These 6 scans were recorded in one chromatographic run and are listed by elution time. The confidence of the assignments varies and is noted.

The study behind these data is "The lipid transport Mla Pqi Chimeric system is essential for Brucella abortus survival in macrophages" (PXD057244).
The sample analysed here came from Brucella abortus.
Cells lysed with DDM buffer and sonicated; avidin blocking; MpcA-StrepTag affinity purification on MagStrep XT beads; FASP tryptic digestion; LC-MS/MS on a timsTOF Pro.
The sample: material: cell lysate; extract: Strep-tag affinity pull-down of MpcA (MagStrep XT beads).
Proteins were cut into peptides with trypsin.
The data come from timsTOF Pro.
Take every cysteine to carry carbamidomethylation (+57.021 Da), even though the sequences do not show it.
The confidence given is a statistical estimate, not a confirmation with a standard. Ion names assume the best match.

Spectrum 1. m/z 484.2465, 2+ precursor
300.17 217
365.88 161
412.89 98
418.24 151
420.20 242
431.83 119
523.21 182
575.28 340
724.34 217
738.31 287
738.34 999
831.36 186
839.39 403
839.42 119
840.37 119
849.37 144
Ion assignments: y6 = 738.34, y7 = 839.39, y5 = 575.28, y7++ = 420.20, y3-NH3 = 300.17
Possible sequences:
#1 KTYEEAAR | 0.90
Precursor error: +1.4 ppm; Intensity explained: 55%; Source protein: Small ribosomal subunit protein uS4 (rpsD, Q57DS5)

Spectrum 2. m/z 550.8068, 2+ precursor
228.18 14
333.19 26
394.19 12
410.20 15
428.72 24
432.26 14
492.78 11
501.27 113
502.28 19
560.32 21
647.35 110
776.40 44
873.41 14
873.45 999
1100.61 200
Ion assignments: y8 = 873.45, prec = 1100.61, y9++ = 501.27, y6 = 647.35, y7 = 776.40, y3 = 333.19, y5 = 560.32, y4 = 432.26
Possible sequences:
#1 VKPESQVSAR | 0.99
Precursor error: +0.4 ppm; Intensity explained: 93%; Source protein: Proline--tRNA ligase (proS, Q57DT1)

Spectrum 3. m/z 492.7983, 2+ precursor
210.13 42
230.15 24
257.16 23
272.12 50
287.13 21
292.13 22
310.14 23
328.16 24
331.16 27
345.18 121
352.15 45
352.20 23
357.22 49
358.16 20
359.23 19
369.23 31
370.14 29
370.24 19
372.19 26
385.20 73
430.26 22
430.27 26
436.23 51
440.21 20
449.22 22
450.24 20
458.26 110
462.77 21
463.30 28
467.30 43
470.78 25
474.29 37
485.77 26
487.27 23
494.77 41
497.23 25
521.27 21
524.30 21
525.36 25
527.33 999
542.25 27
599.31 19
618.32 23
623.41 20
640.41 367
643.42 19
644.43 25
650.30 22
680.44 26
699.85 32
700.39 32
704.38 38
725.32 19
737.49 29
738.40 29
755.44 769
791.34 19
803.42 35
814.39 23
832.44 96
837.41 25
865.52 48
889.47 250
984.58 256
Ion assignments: y5 = 527.33, y7 = 755.44, y6 = 640.41, prec = 984.58, b3 = 345.18, b4 = 458.26, y8-H2O = 865.52, y7-NH3 = 738.40, a4 = 430.27, b2 = 230.15
Possible sequences:
#1 TKDLPAIAR | 0.90
Precursor error: +5.8 ppm; Intensity explained: 60%; Source protein: Bifunctional protein FolD (folD, Q578R0)

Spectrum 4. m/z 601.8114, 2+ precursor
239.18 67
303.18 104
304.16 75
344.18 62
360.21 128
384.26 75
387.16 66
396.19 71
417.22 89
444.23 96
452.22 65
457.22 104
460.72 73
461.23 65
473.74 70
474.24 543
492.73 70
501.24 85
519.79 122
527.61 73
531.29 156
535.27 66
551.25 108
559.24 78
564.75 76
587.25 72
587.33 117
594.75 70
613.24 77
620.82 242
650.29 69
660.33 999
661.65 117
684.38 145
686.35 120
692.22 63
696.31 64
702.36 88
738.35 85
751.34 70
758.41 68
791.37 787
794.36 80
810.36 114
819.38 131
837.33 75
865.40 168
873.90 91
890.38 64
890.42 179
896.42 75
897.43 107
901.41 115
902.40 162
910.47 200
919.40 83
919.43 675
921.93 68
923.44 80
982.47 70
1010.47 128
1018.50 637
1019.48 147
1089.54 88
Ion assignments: y5 = 660.33, y6 = 791.37, y7 = 919.43, y8 = 1018.50, y7-NH3 = 902.40, y4 = 531.29, y7-H2O = 901.41, y9 = 1089.54, y8-NH3++ = 501.24, y2 = 304.16, y6++ = 396.19
Possible sequences:
#1 LAVQMENIER | 0.99
Precursor error: -3.5 ppm; Intensity explained: 41%; Source protein: Chromosome partition protein Smc (smc, Q57EM4)

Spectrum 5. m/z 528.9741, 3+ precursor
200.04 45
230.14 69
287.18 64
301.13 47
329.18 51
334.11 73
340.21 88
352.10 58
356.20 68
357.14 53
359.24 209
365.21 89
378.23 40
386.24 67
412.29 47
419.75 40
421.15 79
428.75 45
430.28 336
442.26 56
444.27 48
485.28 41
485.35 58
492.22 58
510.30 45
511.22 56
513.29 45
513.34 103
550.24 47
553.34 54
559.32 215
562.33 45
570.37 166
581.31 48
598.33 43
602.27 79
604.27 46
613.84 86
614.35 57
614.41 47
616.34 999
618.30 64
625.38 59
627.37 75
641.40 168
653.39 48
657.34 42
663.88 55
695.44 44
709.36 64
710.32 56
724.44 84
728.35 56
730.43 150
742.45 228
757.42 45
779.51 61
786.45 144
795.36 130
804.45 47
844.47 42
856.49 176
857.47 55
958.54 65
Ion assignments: y6 = 616.34, y4 = 430.28, b8 = 742.45, y5 = 559.32, y3 = 359.24, b10 = 856.49, b7 = 641.40, b6 = 570.37, y8 = 786.45, b5 = 513.34, y7++ = 365.21, b14++ = 613.84, b8-H2O = 724.44, b6-NH3 = 553.34, VTGA internal = 329.18, b4 = 412.29, b10++ = 428.75, y6-H2O = 598.33, b10-H2O++ = 419.75
Possible sequences:
#1 KALVTGATGGLGEAIAR | 0.99
Precursor error: +0.6 ppm; Intensity explained: 55%; Source protein: 3-oxoacyl-[acyl-carrier-protein] reductase (fabG, Q57EQ9)

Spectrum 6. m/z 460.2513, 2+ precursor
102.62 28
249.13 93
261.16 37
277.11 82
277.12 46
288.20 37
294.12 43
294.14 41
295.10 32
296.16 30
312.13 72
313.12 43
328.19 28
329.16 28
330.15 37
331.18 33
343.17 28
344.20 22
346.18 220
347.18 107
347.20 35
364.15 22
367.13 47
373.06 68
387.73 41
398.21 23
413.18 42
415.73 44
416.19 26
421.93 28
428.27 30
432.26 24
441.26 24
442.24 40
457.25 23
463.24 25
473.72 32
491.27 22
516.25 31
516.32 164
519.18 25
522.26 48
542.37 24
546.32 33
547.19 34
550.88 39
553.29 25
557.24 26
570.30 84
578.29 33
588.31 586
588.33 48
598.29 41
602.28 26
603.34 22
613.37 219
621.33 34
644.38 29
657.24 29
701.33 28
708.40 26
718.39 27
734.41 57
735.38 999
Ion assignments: y6 = 735.38, y5 = 588.31, y3 = 346.18, FE-CO internal = 249.13, y5-H2O = 570.30, FE internal = 277.12, y7-H2O++ = 415.73, y4-NH3 = 442.24, LF internal = 261.16, y3-NH3 = 329.16, y4-H2O = 441.26
Possible sequences:
#1 ALFEIGNR | 0.80